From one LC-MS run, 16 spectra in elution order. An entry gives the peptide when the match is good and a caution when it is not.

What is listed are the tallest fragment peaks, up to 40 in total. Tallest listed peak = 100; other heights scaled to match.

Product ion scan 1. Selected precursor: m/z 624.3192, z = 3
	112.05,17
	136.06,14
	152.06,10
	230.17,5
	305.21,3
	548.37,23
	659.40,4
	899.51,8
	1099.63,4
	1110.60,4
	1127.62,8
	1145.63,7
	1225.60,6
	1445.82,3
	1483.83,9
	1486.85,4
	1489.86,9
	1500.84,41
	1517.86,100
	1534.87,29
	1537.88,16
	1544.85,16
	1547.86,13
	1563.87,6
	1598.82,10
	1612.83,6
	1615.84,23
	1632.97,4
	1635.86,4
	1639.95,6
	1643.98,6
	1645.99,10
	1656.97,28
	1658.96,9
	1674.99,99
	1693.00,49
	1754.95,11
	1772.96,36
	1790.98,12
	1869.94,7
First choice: (+304.21)-RGSRS(+79.97)S(+79.97)VEPK(+304.21)
Confidence: 0.25
Competing matches: (+304.21)-RGS(+79.97)RS(+79.97)SVEPK(+304.21) (0.20); (+304.21)-RGS(+79.97)RSS(+79.97)VEPK(+304.21) (0.10)
The fragments leave the site open.
Ion assignments for the first candidate:
whole tag	305.21
y2	548.37
y3-H2O	659.40
b8-H3PO4	1225.60

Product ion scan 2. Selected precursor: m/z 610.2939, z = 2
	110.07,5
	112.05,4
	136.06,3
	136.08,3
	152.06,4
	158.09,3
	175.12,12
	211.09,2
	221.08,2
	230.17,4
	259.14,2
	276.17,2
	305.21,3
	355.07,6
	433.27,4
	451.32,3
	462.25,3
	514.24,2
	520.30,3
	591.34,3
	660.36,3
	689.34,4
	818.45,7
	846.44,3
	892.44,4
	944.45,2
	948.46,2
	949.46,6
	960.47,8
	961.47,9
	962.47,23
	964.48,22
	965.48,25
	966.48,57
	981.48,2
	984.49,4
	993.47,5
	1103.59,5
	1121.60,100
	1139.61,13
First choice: (+304.21)-QSAS(+79.97)WTR
Confidence: 0.90
Ion assignments:
y1-NH3	158.09
y1	175.12
y2-NH3	259.14
y2	276.17
whole tag	305.21
b1	433.27
y3	462.25
b2	520.30
b3	591.34
b4-H3PO4	660.36
y6-H3PO4	689.34
b5-H3PO4	846.44

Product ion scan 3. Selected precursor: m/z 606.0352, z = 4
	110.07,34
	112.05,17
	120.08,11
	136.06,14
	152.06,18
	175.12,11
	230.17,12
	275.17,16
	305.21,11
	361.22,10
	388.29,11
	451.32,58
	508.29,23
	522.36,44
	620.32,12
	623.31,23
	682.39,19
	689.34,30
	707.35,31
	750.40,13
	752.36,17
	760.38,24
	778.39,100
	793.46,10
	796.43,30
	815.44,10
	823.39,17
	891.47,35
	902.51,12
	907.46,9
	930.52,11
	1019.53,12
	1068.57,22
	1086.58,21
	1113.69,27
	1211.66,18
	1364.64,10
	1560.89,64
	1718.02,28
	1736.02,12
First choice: (+304.21)-HTLHHSS(+79.97)PTSEAEDFVSR
Confidence: 0.60
Competing matches: (+304.21)-HTLHHS(+79.97)SPTSEAEDFVSR (0.25); (+304.21)-HTLHHSSPTS(+79.97)EAEDFVSR (0.10)
The fragments leave the site open.
Ion assignments for the first candidate:
immonium H	110.07
immonium F	120.08
y1	175.12
whole tag	305.21
y3	361.22
y4	508.29
y5	623.31
y6	752.36
b4	793.46
y7	823.39
b5	930.52
b7-H3PO4	1086.58
b9-H2O	1364.64

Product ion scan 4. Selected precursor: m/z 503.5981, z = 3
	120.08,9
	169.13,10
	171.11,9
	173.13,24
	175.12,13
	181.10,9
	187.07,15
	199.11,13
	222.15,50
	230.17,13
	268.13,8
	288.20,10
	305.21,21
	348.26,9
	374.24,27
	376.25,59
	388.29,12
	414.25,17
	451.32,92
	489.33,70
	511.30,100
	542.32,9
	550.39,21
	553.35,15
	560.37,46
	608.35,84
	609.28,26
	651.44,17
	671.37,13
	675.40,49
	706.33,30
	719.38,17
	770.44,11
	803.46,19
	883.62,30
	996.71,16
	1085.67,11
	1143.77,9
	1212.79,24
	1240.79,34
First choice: (+304.21)-ALADQPPGS(+79.97)LR
Confidence: 0.99
Ion assignments:
y1	175.12
internal AD	187.07
y2	288.20
whole tag	305.21
a1	348.26
b1	376.25
y4-H3PO4	414.25
b2	489.33
y5-H3PO4	511.30
b3	560.37
y6-H3PO4	608.35
y5	609.28
b4	675.40
y6	706.33
b5	803.46

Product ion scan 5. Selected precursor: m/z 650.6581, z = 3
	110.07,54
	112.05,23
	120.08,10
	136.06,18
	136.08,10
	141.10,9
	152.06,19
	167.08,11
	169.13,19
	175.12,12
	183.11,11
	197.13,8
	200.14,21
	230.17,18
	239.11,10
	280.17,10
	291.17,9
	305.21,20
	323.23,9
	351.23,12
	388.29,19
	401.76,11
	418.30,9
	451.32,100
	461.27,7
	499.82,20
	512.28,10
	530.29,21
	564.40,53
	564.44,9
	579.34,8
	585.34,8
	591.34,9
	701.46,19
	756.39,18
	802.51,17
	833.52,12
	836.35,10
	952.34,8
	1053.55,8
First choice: (+304.21)-SS(+79.97)S(+79.97)PEPVTHLK(+304.21)
Confidence: 0.60
Competing matches: (+304.21)-S(+79.97)SS(+79.97)PEPVTHLK(+304.21) (0.35)
The fragments leave the site open.
Ion assignments for the first candidate:
immonium H	110.07
internal PV-CO	169.13
internal PV	197.13
internal TH	239.11
whole tag	305.21
y3++	351.23
y4++	401.76
y1	451.32
b2-H3PO4	461.27
y6++	499.82
y2	564.40
y3	701.46
y4	802.51
b5	952.34

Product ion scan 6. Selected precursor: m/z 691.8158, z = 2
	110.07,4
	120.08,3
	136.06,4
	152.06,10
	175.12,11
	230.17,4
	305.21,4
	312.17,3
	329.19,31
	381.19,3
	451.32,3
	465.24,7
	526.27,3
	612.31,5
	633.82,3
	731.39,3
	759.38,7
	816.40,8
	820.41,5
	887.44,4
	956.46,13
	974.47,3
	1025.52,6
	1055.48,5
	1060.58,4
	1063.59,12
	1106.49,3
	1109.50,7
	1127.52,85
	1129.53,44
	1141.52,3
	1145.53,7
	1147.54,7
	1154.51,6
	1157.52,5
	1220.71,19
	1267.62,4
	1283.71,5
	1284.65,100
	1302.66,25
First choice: (+304.21)-C(+57.02)FFGAS(+79.97)PGR
Confidence: 0.99
Ion assignments:
immonium F	120.08
y1	175.12
whole tag	305.21
y3-NH3	312.17
y3	329.19
b1	465.24
y6-H3PO4	526.27
b2	612.31
a3	731.39
b3	759.38
b4	816.40
y8-H3PO4	820.41
b5	887.44
b6-H3PO4	956.46

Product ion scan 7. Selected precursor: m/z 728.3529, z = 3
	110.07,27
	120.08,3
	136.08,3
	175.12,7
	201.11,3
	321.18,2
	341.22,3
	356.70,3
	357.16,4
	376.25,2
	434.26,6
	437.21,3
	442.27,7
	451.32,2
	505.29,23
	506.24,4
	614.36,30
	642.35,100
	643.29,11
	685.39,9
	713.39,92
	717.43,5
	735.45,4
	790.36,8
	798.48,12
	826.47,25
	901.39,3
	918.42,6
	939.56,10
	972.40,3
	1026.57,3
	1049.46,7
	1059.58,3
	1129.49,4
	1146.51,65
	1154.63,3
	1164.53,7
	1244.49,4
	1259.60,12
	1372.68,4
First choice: (+304.21)-EAHAILPMQFHS(+79.97)FDR
Confidence: 0.99
Ion assignments:
immonium H	110.07
immonium F	120.08
y1	175.12
internal PMQ	357.16
b1	434.26
y3	437.21
b2	505.29
y4-H3PO4	506.24
a3	614.36
b3	642.35
y5-H3PO4	643.29
a4	685.39
b4	713.39
y6-H3PO4	790.36
a5	798.48
b5	826.47
y7-H3PO4	918.42
b6	939.56
y8-H3PO4	1049.46
y9-H3PO4	1146.51
y9	1244.49
y10-H3PO4	1259.60
y11-H3PO4	1372.68

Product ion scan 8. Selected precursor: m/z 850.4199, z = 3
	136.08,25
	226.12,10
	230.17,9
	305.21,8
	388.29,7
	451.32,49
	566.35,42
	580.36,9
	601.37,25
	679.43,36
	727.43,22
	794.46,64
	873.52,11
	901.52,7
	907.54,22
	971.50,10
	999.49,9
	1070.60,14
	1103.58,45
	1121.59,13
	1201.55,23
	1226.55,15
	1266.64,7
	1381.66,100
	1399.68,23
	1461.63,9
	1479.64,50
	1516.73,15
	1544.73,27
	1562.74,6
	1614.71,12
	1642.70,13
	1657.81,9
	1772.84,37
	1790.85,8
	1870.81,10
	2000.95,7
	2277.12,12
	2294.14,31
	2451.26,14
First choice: (+304.21)-RASGS(+79.97)GVSDYDYLDLDK(+304.21)
Confidence: 0.55
Competing matches: (+304.21)-RAS(+79.97)GSGVSDYDYLDLDK(+304.21) (0.45)
The fragments leave the site open.
Ion assignments for the first candidate:
immonium Y	136.08
whole tag	305.21
y1	451.32
y2	566.35
b3-H2O	601.37
y3	679.43
y4	794.46
b7-H3PO4	901.52
y5	907.54
a7	971.50
b7	999.49
y6	1070.60
b9-H3PO4	1103.58
b9	1201.55
b10-H3PO4	1266.64
b11-H3PO4	1381.66
b11-H2O	1461.63
b11	1479.64
b12-H3PO4	1544.73
a12	1614.71
b12	1642.70
b13-H3PO4	1657.81
b14-H3PO4	1772.84
b14	1870.81
b16-H3PO4	2000.95

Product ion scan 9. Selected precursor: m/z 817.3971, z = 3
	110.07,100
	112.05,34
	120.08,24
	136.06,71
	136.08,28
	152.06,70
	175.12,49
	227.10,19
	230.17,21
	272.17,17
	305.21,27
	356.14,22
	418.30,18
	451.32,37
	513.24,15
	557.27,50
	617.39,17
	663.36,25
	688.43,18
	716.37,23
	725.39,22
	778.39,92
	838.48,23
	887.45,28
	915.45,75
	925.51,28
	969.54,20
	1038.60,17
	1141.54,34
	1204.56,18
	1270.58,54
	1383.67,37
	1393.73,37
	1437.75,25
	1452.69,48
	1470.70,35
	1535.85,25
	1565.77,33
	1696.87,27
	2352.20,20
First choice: (+304.21)-SGVDDHPEELSLLVPTS(+79.97)DR
Confidence: 0.55
Competing matches: (+304.21)-SGVDDHPEELSLLVPT(+79.97)SDR (0.40)
The fragments leave the site open.
Ion assignments for the first candidate:
immonium H	110.07
y1	175.12
internal PE	227.10
whole tag	305.21
internal PEE	356.14
y5-H3PO4	557.27
b4	663.36
b5	778.39
a6	887.45
b6	915.45
y9-H3PO4	969.54
b8	1141.54
b9	1270.58
b10	1383.67
y13-H3PO4	1437.75
b11-H2O	1452.69
b11	1470.70
b12-H2O	1565.77
b13	1696.87

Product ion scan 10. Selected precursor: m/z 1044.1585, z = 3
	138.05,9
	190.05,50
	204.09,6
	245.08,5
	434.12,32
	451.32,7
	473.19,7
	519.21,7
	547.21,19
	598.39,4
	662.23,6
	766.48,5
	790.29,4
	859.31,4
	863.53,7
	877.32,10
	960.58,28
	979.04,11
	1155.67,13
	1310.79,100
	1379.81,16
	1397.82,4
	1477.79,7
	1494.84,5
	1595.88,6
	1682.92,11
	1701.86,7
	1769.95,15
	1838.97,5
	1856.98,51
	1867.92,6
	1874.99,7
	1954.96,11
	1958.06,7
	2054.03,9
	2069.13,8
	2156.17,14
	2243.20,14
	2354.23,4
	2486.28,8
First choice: (+42.01)-M(+15.99)EDIDQSSLVSSSTDS(+79.97)PPRPPPAFK(+304.21)
Confidence: 0.99
Ion assignments:
b1	190.05
internal ED	245.08
b3	434.12
y1	451.32
internal EDID	473.19
a4	519.21
b4	547.21
y2	598.39
b5	662.23
y4	766.48
b6	790.29
b7-H2O	859.31
y5	863.53
b7	877.32
y6	960.58
y9	1310.79
y10-H3PO4	1379.81
y10	1477.79
y11-H3PO4	1494.84
y12-H3PO4	1595.88
y13-H3PO4	1682.92
y14-H3PO4	1769.95
y15-H3PO4	1856.98
y14	1867.92
y15	1954.96
y16	2054.03
y17-H3PO4	2069.13
y18-H3PO4	2156.17
y19-H3PO4	2243.20
y21-H3PO4	2486.28

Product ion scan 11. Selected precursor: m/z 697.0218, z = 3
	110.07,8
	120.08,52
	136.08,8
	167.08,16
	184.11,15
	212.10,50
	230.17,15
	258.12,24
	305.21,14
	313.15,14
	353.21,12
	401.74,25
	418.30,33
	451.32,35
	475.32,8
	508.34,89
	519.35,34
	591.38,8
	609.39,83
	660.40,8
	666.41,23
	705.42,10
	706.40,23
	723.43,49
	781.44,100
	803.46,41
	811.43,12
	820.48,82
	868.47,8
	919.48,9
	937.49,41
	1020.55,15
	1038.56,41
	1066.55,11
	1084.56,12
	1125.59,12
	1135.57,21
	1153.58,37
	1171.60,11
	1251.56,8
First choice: (+304.21)-LTFDSS(+79.97)FSPNTGK(+304.21)
Confidence: 0.90
Competing matches: (+304.21)-LTFDSSFS(+79.97)PNTGK(+304.21) (0.05)
The fragments leave the site open.
Ion assignments for the first candidate:
immonium F	120.08
internal PN-CO	184.11
internal PN	212.10
whole tag	305.21
internal PNT	313.15
y4-H2O++	353.21
y5-H2O++	401.74
b1	418.30
y1	451.32
y2	508.34
b2	519.35
y3-H2O	591.38
y3	609.39
b3	666.41
y4-H2O	705.42
y4-NH3	706.40
y4	723.43
b4	781.44
y5-NH3	803.46
y5	820.48
b5	868.47
b6-H3PO4	937.49
b7-H3PO4	1084.56
b8-H3PO4	1171.60
b8-H2O	1251.56

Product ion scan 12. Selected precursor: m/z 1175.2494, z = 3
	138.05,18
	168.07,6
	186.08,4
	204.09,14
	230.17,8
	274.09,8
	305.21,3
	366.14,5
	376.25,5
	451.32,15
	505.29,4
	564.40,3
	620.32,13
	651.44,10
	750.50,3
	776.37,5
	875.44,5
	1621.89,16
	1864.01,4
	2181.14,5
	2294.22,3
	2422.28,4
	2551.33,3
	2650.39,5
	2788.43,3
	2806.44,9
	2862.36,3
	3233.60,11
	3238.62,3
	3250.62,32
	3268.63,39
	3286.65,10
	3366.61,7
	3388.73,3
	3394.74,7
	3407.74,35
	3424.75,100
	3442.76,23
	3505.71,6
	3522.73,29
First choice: (+304.21)-AEDSS(+79.97)VEQLSTEIEPSREESWVSIK(+304.21)
Confidence: 0.60
Competing matches: (+304.21)-AEDS(+79.97)SVEQLSTEIEPSREESWVSIK(+304.21) (0.40)
The fragments leave the site open.
Ion assignments for the first candidate:
whole tag	305.21
b1	376.25
y1	451.32
b2	505.29
y2	564.40
b3	620.32
y3	651.44
y4	750.50
b5-H3PO4	776.37
b6-H3PO4	875.44
y11	1621.89
y13	1864.01
y16	2181.14
y17	2294.22
y18	2422.28
y19	2551.33
y20	2650.39
y22-H3PO4	2806.44
b23-H3PO4	2862.36

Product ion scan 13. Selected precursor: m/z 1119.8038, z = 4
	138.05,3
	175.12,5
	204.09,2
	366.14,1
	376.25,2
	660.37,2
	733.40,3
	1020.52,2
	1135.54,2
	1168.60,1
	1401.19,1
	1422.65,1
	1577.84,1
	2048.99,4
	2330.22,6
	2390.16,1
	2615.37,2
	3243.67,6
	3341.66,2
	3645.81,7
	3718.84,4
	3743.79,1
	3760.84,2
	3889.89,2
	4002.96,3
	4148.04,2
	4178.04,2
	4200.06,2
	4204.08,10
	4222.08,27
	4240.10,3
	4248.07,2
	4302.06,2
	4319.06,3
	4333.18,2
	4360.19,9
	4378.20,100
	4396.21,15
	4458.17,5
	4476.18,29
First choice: (+304.21)-ALEDTADDTGELVEERPPFPAATAPLAQPERGS(+79.97)LGSLDR
Confidence: 0.85
Ion assignments:
y1	175.12
b1	376.25
y6	660.37
b4	733.40
b7	1020.52
b8	1135.54
y11-H3PO4	1168.60
b24++	1401.19
b11	1422.65
y15-H3PO4	1577.84
b16	2048.99
y23-H3PO4	2330.22
b19	2390.16
y25-H3PO4	2615.37
y31-H3PO4	3243.67
y31	3341.66
y35-H3PO4	3645.81
b33-H3PO4	3718.84
y35	3743.79
y36-H3PO4	3760.84
y37-H3PO4	3889.89
y38-H3PO4	4002.96
b38-H3PO4	4204.08
b38	4302.06
parent	4476.18

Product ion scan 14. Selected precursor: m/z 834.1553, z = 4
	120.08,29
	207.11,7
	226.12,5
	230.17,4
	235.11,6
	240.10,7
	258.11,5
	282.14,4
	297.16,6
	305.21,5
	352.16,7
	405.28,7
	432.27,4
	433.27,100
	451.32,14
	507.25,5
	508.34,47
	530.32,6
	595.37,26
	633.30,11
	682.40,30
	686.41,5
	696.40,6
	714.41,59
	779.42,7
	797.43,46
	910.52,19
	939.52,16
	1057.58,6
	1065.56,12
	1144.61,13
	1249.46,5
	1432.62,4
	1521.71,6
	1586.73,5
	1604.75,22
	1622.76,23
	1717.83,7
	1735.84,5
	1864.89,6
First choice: (+304.21)-QPPSPQGS(+79.97)PEDDTLEQVSFLDSSGK(+304.21)
Confidence: 0.98
Ion assignments:
immonium F	120.08
internal SF-CO	207.11
internal PQ	226.12
internal SF	235.11
internal EQ-H2O	240.10
internal EQ	258.11
internal PPS	282.14
whole tag	305.21
a1	405.28
b1	433.27
y1	451.32
internal PPSPQ	507.25
y2	508.34
b2	530.32
y3	595.37
y4	682.40
a4	686.41
b4-H2O	696.40
b4	714.41
y5-H2O	779.42
y5	797.43
y6	910.52
b6	939.52
y7	1057.58
b8-H3PO4	1065.56
y8	1144.61
b12-H3PO4	1521.71
b13-H3PO4	1622.76
b14-H3PO4	1735.84
b15-H3PO4	1864.89

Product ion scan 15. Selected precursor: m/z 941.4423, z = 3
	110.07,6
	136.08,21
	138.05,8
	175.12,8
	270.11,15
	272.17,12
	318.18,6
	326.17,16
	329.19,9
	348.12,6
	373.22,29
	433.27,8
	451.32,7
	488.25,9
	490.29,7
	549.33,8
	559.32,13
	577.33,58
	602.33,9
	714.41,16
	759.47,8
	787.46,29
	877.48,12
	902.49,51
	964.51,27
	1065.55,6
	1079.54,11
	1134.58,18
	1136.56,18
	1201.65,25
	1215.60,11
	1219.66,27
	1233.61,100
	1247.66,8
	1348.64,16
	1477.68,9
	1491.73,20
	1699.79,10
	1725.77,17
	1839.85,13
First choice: (+304.21)-GAGSPLDYS(+79.97)LEDPGDSYILDTPR
Confidence: 0.99
Ion assignments:
immonium Y	136.08
y1	175.12
internal DPG	270.11
y2	272.17
internal PLD	326.17
y3	373.22
b2	433.27
y4	488.25
b3	490.29
a4	549.33
b4-H2O	559.32
b4	577.33
y6	714.41
a6	759.47
b6	787.46
y7	877.48
b7	902.49
y8	964.51
b8	1065.55
y9	1079.54
b9-H3PO4	1134.58
y10	1136.56
y11-H2O	1215.60
y11	1233.61
b10-H3PO4	1247.66
y12	1348.64
y13	1477.68
b12-H3PO4	1491.73
b14-H2O	1725.77

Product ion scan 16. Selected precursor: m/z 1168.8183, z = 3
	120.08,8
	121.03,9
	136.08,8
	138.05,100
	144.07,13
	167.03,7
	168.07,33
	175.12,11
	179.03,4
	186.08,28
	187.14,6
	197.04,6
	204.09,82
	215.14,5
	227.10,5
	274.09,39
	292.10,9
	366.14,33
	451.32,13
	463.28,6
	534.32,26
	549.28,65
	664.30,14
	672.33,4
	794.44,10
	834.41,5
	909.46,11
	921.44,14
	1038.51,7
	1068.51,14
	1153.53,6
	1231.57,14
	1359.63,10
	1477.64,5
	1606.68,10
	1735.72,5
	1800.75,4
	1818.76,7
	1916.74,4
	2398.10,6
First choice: (+304.21)-SAAPYDEDS(+79.97)GS(+79.97)EEETLQYFSAVDPNYR
Confidence: 0.50
Competing matches: (+304.21)-SAAPYDEDS(+79.97)GSEEET(+79.97)LQYFSAVDPNYR (0.30); (+304.21)-SAAPYDEDSGS(+79.97)EEET(+79.97)LQYFSAVDPNYR (0.15)
The fragments leave the site open.
Ion assignments for the first candidate:
immonium F	120.08
immonium Y	136.08
y1	175.12
b2	463.28
b3	534.32
y4	549.28
y5	664.30
b5	794.44
y7	834.41
b6	909.46
y8	921.44
b7	1038.51
y9	1068.51
b8	1153.53
y10	1231.57
y11	1359.63

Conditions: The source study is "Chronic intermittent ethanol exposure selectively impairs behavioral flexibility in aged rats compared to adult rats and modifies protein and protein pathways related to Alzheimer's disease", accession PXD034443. Species: Rattus norvegicus. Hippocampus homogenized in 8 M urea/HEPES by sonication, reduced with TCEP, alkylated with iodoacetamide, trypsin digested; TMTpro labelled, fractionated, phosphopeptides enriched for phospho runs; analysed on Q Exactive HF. The sample: material: hippocampus; time: young adult (8 weeks old at start); extract: phosphopeptide enrichment; tmt mix: ethanol gavage and water gavage rats; fraction: 10. Protein digestion was performed with trypsin. Instrument of acquisition: Q Exactive HF.